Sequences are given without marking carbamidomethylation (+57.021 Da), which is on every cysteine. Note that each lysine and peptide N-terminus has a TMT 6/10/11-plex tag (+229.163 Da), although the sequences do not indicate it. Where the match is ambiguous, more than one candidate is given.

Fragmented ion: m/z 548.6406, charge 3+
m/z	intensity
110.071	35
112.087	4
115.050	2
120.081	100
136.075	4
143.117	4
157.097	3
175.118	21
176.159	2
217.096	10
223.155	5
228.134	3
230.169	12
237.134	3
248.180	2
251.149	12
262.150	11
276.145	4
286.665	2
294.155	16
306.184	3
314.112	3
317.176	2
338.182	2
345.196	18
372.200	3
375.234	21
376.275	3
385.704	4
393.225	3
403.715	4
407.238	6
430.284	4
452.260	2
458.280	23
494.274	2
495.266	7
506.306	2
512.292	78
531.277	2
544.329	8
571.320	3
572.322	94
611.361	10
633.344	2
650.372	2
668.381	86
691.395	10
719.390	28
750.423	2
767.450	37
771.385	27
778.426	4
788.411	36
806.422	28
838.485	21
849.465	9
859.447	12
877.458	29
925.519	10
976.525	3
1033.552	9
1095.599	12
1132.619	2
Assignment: DLNFSAVGVHLSR (near certain)
Modifications: only the fixed ones; Molecular formula: C70[13C]4H119N20[15N]O21; Monoisotopic mass: 1642.8994 Da; Mass error: +0.4 ppm; Bonds covered: 12 of 12; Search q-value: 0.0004; Order not fixed by the main ion series: none
What each peak is: 110.071 is H immonium; 112.087 is R-NH3 immonium; 120.081 is F immonium; 157.097 is int VG; 175.118 is y1; 223.155 is int HL-CO; 228.134 is int LN; 230.169 is whole tag; 237.134 is int VH; 251.149 is int HL; 262.150 is y2; 294.155 is int GVH; 306.184 is y5^2+; 338.182 is int HLS; 345.196 is b1; 375.234 is y3; 393.225 is int VGVH; 407.238 is int GVHL; 430.284 is a2; 458.280 is b2; 495.266 is y4-NH3; 512.292 is y4; 544.329 is a3; 572.322 is b3; 611.361 is y5; 668.381 is y6; 691.395 is a4; 719.390 is b4; 750.423 is y7-NH3; 767.450 is y7; 778.426 is a5; 788.411 is b5-H2O; 806.422 is b5; 838.485 is y8; 849.465 is a6; 859.447 is b6-H2O; 877.458 is b6; 925.519 is y9; 976.525 is b7; 1033.552 is b8; 1132.619 is b9

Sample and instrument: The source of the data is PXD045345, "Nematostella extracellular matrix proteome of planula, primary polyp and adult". Sample origin: Nematostella vectensis. Conditions of this sample: material: decellularized mesoglea (extracellular matrix). Proteolytic enzyme: trypsin. Data were collected on Q Exactive.